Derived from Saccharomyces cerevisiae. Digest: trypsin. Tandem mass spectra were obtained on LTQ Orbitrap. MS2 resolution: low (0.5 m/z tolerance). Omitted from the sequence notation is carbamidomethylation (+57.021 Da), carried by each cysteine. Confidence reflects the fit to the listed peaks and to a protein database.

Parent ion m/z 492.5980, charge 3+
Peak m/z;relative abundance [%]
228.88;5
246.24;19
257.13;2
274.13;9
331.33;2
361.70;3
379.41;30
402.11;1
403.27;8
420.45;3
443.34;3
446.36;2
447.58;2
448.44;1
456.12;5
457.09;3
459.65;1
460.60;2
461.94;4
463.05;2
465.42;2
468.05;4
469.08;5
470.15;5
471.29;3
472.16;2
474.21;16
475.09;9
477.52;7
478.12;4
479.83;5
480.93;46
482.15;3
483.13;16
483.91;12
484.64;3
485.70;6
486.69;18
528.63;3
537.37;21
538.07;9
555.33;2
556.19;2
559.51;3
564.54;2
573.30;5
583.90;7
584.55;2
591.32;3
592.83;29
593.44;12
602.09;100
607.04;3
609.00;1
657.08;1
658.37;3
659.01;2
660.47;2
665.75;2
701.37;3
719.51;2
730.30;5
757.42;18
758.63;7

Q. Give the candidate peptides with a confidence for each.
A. CLETSKPTVEALK
Assignment confidence: 99%

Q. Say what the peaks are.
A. y11++ = 602.09; y7++ = 379.41; y11-H2O++ = 592.83; y10++ = 537.37; a2+ = 246.24; y7+ = 757.42; b2+ = 274.13; b3+ = 403.27; b5+ = 591.32; y6+ = 660.47; y3+ = 331.33

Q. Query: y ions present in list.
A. y3, y6, y7, y10 and y11.